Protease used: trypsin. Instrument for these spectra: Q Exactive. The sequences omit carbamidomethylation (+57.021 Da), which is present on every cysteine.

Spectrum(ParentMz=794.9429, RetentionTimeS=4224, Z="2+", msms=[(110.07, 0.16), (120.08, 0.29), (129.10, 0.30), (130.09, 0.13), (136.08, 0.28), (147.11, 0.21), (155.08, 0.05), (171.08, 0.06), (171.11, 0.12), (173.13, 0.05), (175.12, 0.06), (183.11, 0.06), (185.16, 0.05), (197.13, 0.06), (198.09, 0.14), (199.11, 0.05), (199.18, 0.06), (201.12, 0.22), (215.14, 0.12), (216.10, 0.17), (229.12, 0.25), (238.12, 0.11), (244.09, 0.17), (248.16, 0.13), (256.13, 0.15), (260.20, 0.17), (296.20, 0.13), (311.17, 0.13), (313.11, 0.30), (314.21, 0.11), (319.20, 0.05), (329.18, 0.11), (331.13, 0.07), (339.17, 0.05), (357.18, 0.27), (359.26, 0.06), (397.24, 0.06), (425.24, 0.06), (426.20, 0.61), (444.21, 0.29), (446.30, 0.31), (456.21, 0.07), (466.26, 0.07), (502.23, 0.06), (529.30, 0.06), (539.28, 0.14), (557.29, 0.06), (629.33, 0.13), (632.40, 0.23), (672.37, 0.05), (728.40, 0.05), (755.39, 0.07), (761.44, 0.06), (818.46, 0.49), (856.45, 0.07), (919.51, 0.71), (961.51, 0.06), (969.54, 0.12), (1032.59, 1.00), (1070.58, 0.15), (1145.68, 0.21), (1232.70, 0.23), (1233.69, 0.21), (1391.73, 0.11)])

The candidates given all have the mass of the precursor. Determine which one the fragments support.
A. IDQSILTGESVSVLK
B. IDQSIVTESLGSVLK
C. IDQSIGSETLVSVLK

Candidate A.

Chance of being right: 99%
Assigned peaks:
1032.59 → y(10)+
919.51 → y(9)+
426.20 → b(4)-H2O+
818.46 → y(8)+
446.30 → y(4)+
129.10 → y(1)-H2O+
313.11 → DQS-H2O internal
444.21 → b(4)+
357.18 → b(3)+
229.12 → b(2)+
632.40 → y(6)+
1232.70 → y(12)+
201.12 → a(2)+
1145.68 → y(11)+
147.11 → y(1)+
216.10 → QS internal
244.09 → DQ internal
260.20 → y(2)+
198.09 → QS-H2O internal
539.28 → b(5)-H2O+
130.09 → y(1)-NH3+
296.20 → SIL-H2O internal
215.14 → LT internal
314.21 → SIL internal
329.18 → a(3)+
331.13 → DQS internal
359.26 → y(3)+
557.29 → b(5)+
197.13 → LT-H2O internal
761.44 → y(7)+
529.30 → a(5)+
672.37 → y(13)-NH3++
339.17 → b(3)-H2O+
Likely also present: TPGTYTIQVYFATK (2+, m/z 795.41): b(2)+ 199.11, y(2)+ 248.16, b(3)+ 256.13, y(3)+ 319.20, y(5)+ 629.33, y(6)+ 728.40, y(7)+ 856.45, b(9)+ 961.51, y(8)+ 969.54, y(9)+ 1070.58, y(12)+ 1391.73